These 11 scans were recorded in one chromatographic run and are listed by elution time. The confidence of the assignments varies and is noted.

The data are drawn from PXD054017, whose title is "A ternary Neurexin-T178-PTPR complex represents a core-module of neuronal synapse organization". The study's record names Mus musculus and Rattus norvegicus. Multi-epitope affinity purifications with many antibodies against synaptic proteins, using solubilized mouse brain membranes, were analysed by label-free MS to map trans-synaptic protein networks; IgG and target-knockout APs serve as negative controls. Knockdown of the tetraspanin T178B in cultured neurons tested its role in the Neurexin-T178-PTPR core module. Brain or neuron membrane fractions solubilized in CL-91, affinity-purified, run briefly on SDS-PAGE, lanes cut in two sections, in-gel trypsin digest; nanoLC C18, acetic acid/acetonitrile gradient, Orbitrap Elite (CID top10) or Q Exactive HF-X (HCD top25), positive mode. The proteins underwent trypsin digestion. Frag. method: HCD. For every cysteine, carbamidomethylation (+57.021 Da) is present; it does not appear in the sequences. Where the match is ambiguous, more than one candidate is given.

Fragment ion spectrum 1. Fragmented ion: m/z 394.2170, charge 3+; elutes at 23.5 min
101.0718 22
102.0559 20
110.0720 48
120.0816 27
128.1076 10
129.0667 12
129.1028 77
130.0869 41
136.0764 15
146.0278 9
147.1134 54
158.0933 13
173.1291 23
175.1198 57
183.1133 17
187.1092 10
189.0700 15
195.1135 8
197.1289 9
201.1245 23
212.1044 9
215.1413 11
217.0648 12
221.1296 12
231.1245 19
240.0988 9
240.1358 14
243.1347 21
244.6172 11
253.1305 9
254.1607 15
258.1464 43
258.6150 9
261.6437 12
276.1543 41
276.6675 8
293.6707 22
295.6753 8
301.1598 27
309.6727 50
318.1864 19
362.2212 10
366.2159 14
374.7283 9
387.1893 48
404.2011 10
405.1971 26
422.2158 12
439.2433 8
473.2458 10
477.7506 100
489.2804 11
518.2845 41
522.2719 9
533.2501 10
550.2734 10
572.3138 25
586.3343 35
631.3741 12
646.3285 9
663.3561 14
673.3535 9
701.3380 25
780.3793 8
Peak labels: 147.1134 y1 +K, 276.1543 y2 +E, 405.1971 y3 +E, 518.2845 y4 +L, 631.3741 y5 +L, 422.2158 b3 +K(fo)HQ, 550.2734 b4 +Q, 663.3561 b5 +L, 130.0869 y1-NH3, 258.1464 y2-H2O, 387.1893 y3-H2O, 404.2011 b3-H2O, 533.2501 b4-NH3, 646.3285 b5-NH3, 129.1028 a1, 101.0718 Imm-Q, 102.0559 Imm-E, 110.0720 Imm-H
First choice: K(fo)HQQLLEEK (confidence 0.55) or (fo)-KHQQLLEEK (confidence 0.30)

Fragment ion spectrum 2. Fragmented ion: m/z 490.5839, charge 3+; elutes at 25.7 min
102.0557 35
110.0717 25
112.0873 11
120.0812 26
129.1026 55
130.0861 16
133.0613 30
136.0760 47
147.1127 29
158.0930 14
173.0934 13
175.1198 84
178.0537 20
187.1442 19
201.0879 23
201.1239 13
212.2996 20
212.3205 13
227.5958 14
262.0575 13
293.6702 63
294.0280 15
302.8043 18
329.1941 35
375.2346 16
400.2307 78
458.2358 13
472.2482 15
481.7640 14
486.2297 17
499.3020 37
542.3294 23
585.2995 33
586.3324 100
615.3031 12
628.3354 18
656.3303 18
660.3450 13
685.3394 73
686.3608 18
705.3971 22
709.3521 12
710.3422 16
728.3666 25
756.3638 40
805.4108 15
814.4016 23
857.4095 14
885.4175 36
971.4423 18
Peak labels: 175.1198 y1 +R, 329.1941 y3 +GP, 400.2307 y4 +A, 499.3020 y5 +V, 628.3354 y6 +E, 814.4016 y8 +EG, 486.2297 b5, 585.2995 b6 +V, 656.3303 b7 +A, 971.4423 b10 +EGE, 158.0930 y1-NH3, 458.2358 a5, 102.0557 Imm-E, 112.0873 Imm-R-NH3
First choice: KNN(deam)GAVAEGEVAGPR (confidence 0.80) or KN(deam)NGAVAEGEVAGPR (confidence 0.15)

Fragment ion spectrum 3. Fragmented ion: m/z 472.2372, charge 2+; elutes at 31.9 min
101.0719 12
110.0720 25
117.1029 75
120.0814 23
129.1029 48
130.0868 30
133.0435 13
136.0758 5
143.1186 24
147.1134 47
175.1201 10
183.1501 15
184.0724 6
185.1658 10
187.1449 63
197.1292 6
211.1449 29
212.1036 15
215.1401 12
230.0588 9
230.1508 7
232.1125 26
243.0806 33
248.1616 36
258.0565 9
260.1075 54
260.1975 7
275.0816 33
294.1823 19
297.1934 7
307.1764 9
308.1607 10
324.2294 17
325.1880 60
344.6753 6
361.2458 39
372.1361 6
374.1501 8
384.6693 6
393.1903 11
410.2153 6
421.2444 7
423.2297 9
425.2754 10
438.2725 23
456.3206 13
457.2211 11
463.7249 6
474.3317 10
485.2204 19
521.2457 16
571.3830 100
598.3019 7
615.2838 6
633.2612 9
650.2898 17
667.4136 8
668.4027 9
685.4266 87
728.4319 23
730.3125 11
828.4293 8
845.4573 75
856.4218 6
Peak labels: 147.1134 y1 +K, 294.1823 y2 +F, 423.2297 y3 +E, 344.6753 y5++ +HQ, 393.1903 b3 +(fo)-LNH, 521.2457 b4 +Q, 650.2898 b5 +E, 129.1029 y1-H2O, 130.0868 y1-NH3, 633.2612 b5-NH3, 463.7249 precursor-NH3++, 101.0719 Imm-Q, 110.0720 Imm-H, 120.0814 Imm-F
First choice: (fo)-LNHQEFK (confidence 0.75)

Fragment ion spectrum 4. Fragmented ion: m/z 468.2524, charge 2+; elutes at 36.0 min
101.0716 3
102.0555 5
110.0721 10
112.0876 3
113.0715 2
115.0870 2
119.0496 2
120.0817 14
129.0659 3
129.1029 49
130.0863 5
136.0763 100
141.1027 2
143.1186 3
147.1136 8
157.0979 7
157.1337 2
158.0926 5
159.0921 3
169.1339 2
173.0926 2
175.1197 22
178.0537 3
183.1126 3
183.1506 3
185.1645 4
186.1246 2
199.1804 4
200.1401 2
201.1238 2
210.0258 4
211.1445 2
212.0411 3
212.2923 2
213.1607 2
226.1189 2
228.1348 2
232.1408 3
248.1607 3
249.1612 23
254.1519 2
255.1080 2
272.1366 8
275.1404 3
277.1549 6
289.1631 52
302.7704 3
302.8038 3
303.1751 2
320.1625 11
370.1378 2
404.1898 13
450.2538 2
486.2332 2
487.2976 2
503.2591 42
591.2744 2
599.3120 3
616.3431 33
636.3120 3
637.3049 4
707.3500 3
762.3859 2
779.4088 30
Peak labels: 175.1197 y1 +R, 616.3431 y6, 779.4088 y7 +Y, 320.1625 b2 +K(fo)Y, 591.2744 b5 +AEA, 158.0926 y1-NH3, 599.3120 y6-NH3, 762.3859 y7-NH3, 129.1029 a1, 102.0555 Imm-E, 112.0876 Imm-R-NH3, 136.0763 Imm-Y
First choice: K(fo)YAEAVAR (confidence 0.50) or (fo)-KYAEAVAR (confidence 0.35)

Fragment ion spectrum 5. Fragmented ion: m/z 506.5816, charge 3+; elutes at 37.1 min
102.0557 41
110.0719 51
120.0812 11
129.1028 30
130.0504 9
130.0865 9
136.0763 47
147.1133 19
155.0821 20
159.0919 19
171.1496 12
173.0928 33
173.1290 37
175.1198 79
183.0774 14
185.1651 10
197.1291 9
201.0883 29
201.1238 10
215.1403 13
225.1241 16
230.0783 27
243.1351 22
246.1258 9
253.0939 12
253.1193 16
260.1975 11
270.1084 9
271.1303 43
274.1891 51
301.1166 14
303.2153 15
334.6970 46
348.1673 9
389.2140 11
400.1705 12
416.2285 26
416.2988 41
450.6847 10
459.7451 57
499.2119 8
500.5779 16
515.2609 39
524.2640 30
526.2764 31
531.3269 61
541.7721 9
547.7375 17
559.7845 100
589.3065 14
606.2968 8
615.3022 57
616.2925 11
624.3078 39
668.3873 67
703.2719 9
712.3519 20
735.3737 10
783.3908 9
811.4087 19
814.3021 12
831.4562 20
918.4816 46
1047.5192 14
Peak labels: 175.1198 y1 +R, 303.2153 y2 +K, 416.2988 y3 +I, 531.3269 y4 +D, 668.3873 y5 +H, 334.6970 y5++, 831.4562 y6 +Y, 416.2285 y6++, 918.4816 y7 +S, 459.7451 y7++, 1047.5192 y8 +E, 524.2640 y8++, 559.7845 y9++ +A, 624.3078 y10++ +E, 271.1303 b2 +(fo)-EL, 400.1705 b3 +E, 515.2609 y8-H2O++, 615.3022 y10-H2O++, 253.1193 b2-H2O, 130.0504 a1, 243.1351 a2, 500.5779 precursor-H2O+++, 173.0928 internal EA-CO, 183.0774 internal EA-H2O, 201.0883 internal EA, 253.0939 internal HD, 102.0557 Imm-E, 110.0719 Imm-H, 136.0763 Imm-Y
First choice: (fo)-ELEAESYHDIKR (confidence 0.80)

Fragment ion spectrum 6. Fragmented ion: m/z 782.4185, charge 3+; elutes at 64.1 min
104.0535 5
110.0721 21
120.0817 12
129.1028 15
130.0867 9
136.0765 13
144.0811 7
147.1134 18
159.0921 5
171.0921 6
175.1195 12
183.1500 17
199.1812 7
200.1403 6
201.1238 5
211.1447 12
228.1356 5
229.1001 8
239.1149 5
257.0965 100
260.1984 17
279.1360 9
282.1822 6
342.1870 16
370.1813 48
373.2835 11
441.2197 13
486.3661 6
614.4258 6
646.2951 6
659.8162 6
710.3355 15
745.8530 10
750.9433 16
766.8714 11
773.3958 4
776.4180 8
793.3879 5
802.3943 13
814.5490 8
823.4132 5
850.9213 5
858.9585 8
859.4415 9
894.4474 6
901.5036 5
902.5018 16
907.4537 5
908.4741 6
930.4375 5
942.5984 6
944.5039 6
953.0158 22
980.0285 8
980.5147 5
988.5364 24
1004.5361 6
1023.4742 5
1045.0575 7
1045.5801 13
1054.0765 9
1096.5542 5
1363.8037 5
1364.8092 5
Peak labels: 147.1134 y1 +K, 260.1984 y2 +I, 373.2835 y3 +L, 486.3661 y4 +L, 614.4258 y5 +Q, 814.5490 y7 +TV, 942.5984 y8 +Q, 1363.8037 y12, 750.9433 y13++ +H, 902.5018 y16++ +STD, 953.0158 y17++ +T, 988.5364 y18++ +A, 257.0965 b2 +(fo)-MP, 370.1813 b3 +L, 441.2197 b4 +A, 930.4375 b17++, 129.1028 y1-H2O, 130.0867 y1-NH3, 944.5039 y17-NH3++, 980.0285 y18-NH3++, 229.1001 a2, 342.1870 a3, 776.4180 precursor-H2O+++, 183.1500 internal PL-CO, 200.1403 internal NL-CO, 201.1238 internal TV, 211.1447 internal PL, 228.1356 internal NL, 282.1822 internal PLA, 104.0535 Imm-M, 110.0721 Imm-H, 1364.8092 y12 M+1
First choice: (fo)-MPLATSTDHGHNLQTVQLLIK (confidence 0.90)

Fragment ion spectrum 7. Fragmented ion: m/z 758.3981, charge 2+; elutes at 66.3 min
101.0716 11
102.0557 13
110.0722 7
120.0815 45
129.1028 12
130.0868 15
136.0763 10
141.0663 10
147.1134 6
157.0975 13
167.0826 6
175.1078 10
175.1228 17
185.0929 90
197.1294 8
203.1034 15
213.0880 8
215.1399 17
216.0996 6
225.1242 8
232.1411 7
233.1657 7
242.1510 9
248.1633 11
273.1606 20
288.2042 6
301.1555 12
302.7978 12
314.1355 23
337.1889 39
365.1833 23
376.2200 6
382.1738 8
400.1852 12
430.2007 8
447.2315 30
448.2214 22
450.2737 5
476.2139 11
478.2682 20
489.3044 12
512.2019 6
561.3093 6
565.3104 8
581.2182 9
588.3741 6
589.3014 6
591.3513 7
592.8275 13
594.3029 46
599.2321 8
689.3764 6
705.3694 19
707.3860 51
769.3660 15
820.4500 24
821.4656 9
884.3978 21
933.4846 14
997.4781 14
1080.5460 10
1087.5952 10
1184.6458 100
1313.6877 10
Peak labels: 232.1411 y2 +GR, 447.2315 y4 +SQ, 594.3029 y5 +F, 707.3860 y6 +L, 1087.5952 y10, 1184.6458 y11 +P, 592.8275 y11++, 1313.6877 y12 +E, 203.1034 b2 +TT, 689.3764 y6-H2O, 185.0929 b2-H2O, 314.1355 b3-H2O, 175.1078 a2, 216.0996 internal SQ, 365.1833 internal PN(-nh3)GL, 478.2682 internal PN(-nh3)GLL, 591.3513 internal PN(-nh3)GLLL, 101.0716 Imm-Q, 102.0557 Imm-E, 120.0815 Imm-F
First choice: TTEPN(-nh3)GLLLFSQGR (confidence 0.70)

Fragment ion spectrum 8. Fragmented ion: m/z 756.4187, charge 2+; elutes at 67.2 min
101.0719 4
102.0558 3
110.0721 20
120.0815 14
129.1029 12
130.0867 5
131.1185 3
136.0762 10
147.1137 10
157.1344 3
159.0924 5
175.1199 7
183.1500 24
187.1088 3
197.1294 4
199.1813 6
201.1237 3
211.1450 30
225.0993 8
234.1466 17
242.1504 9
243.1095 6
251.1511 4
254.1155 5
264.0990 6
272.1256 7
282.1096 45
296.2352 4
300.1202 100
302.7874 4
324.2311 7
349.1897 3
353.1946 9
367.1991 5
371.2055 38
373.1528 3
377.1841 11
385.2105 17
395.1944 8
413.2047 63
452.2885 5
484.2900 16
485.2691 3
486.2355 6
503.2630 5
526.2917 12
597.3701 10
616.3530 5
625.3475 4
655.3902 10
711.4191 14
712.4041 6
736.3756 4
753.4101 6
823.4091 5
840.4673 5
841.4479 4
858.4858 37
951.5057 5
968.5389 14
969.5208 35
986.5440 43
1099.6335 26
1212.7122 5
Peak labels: 147.1137 y1 +K, 234.1466 y2 +S, 371.2055 y3 +H, 484.2900 y4 +L, 597.3701 y5 +L, 711.4191 y6 +N, 858.4858 y7 +F, 986.5440 y8 +Q, 1099.6335 y9 +I, 1212.7122 y10 +L, 655.3902 y11++ +P, 300.1202 b3 +(fo)-SSP, 413.2047 b4 +L, 526.2917 b5 +I, 129.1029 y1-H2O, 130.0867 y1-NH3, 353.1946 y3-H2O, 840.4673 y7-H2O, 968.5389 y8-H2O, 969.5208 y8-NH3, 485.2691 y8-NH3++, 282.1096 b3-H2O, 395.1944 b4-H2O, 272.1256 a3, 385.2105 a4, 183.1500 internal PL-CO, 211.1450 internal PL, 225.0993 internal HS, 242.1504 internal IQ, 251.1511 internal LH, 324.2311 internal PLI, 452.2885 internal PLIQ, 503.2630 internal IQFN, 101.0719 Imm-Q, 110.0721 Imm-H, 120.0815 Imm-F
First choice: (fo)-SSPLIQFNLLHSK (confidence 0.90)

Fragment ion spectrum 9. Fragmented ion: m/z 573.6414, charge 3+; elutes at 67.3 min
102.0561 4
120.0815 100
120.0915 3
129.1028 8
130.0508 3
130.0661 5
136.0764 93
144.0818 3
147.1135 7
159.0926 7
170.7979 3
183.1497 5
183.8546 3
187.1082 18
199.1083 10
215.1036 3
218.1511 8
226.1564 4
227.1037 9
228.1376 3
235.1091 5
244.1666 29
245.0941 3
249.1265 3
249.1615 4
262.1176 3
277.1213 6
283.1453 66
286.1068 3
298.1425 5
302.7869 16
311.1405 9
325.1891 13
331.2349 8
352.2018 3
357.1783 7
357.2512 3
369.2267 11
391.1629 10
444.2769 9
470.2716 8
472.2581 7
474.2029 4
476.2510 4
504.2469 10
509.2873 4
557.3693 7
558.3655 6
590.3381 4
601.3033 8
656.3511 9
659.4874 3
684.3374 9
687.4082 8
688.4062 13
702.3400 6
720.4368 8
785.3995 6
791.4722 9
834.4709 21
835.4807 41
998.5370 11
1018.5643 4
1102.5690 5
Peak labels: 147.1135 y1 +K, 244.1666 y2 +P, 357.2512 y3 +L, 557.3693 y5 +IS, 720.4368 y6 +Y, 791.4722 y7 +A, 509.2873 y9++ +PE, 325.1891 b3 +PIN, 472.2581 b4 +F, 601.3033 b5 +E, 129.1028 y1-H2O, 226.1564 y2-H2O, 684.3374 b6-H2O, 183.1497 a2, 199.1083 internal TP, 227.1037 internal PE, 228.1376 internal IN, 235.1091 internal AY, 249.1265 internal FE-CO, 262.1176 internal NF, 277.1213 internal FE, 298.1425 internal PEA, 391.1629 internal NFE, 504.2469 internal INFE, 102.0561 Imm-E, 120.0815 Imm-F, 136.0764 Imm-Y
First choice: PINFETPEAYISLPK (confidence 0.99)

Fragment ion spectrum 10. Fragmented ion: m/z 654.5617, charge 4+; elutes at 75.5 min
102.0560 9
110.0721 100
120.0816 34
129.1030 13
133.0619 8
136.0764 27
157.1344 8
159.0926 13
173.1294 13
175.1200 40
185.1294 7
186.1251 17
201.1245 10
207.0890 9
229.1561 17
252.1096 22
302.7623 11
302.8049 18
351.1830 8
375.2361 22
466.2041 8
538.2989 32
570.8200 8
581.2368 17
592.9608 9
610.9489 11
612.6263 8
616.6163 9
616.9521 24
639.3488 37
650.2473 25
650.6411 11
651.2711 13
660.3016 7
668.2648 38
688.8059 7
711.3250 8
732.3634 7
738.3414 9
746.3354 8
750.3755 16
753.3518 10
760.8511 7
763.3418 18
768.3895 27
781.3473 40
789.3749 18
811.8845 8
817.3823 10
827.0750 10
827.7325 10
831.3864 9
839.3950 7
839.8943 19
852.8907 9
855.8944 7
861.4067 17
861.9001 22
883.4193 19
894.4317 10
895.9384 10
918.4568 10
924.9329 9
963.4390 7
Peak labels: 175.1200 y1 +R, 375.2361 y3 +TV, 538.2989 y4 +Y, 639.3488 y5 +T, 768.3895 y6 +E, 883.4193 y7 +D, 861.4067 y15++, 252.1096 b2 +HN, 351.1830 b3 +V, 466.2041 b4 +D, 581.2368 b5 +D, 668.2648 b6 +S, 781.3473 b7 +L, 894.4317 b8 +L, 750.3755 y6-H2O, 852.8907 y15-NH3++, 650.2473 b6-H2O, 763.3418 b7-H2O, 753.3518 a7, 173.1294 internal SL-CO, 201.1245 internal SL, 102.0560 Imm-E, 110.0721 Imm-H, 136.0764 Imm-Y
First choice: HNVDDSLLTTVGSLLEDETYTVR + a calcium ion in place of two protons (+37.947 Da) (site open) (confidence 0.90)

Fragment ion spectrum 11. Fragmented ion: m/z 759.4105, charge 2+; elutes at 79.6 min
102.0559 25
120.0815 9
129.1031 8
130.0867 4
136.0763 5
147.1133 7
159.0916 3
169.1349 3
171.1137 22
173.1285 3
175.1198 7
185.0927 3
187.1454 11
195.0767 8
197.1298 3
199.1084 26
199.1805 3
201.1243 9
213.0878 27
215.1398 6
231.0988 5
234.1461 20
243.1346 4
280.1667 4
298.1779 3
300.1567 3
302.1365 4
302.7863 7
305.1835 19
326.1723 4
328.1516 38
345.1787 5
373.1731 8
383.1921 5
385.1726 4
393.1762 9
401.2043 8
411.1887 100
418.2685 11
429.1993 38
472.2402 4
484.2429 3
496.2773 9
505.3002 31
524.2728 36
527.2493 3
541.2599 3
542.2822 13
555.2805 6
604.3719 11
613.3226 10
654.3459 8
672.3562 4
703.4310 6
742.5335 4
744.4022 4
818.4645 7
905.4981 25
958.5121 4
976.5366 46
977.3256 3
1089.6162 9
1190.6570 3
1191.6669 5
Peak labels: 147.1133 y1 +K, 234.1461 y2 +S, 305.1835 y3 +A, 418.2685 y4 +L, 505.3002 y5 +S, 604.3719 y6 +V, 703.4310 y7 +V, 818.4645 y8 +D, 905.4981 y9 +S, 976.5366 y10 +A, 1089.6162 y11 +I, 1190.6570 y12 +T, 199.1084 b2 +(fo)-GL, 328.1516 b3 +E, 429.1993 b4 +T, 542.2822 b5 +I, 613.3226 b6 +A, 129.1031 y1-H2O, 130.0867 y1-NH3, 411.1887 b4-H2O, 524.2728 b5-H2O, 171.1137 a2, 300.1567 a3, 401.2043 a4, 173.1285 internal SL-CO, 187.1454 internal TI-CO, 197.1298 internal TI-H2O, 201.1243 internal SL, 213.0878 internal ET-H2O, 215.1398 internal TI, 231.0988 internal ET, 243.1346 internal LE, 302.1365 internal SDV, 373.1731 internal ASDV, 102.0559 Imm-E, 1191.6669 y12 M+1
First choice: (fo)-GLETIASDVVSLASK (confidence 0.90)